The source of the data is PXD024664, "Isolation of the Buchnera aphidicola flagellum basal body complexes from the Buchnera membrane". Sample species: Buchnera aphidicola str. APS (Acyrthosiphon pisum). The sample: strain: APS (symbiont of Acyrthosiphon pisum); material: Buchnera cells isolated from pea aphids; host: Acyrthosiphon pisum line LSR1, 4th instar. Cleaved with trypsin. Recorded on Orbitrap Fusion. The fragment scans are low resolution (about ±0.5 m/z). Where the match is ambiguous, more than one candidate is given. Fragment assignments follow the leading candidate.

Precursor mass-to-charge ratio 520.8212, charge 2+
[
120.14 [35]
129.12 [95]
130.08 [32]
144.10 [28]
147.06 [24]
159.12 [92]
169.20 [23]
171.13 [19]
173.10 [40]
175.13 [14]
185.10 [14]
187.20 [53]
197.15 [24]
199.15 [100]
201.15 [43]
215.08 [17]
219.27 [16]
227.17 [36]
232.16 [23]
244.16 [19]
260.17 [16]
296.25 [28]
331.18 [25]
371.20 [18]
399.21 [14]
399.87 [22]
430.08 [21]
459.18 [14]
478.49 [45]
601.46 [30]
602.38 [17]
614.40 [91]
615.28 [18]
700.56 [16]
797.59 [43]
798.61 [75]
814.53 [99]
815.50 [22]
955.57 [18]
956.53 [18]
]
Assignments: 147.06 y(1), 244.16 y(2), 331.18 y(3), 430.08 y(4), 614.40 y(6), 814.53 y(8), 227.17 b(2), 797.59 b(8), 129.12 y(1)-H2O, 296.25 b(3)-H2O, 199.15 a(2), 399.21 a(4), 615.28 y(6) M+1, 815.50 y(8) M+1
Match: LISIPSVSPK
Reliability: almost certain, 99%
PTMs: none; Elemental formula: C48H85N11O14; Calculated mass: 1039.6277 Da; Precursor error: +0.1 ppm; Explained intensity: 46%; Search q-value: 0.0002; Protein: Succinyl-diaminopimelate desuccinylase (dapE, P57196); Position in protein: 12-21; Observed mass: 1039.628 Da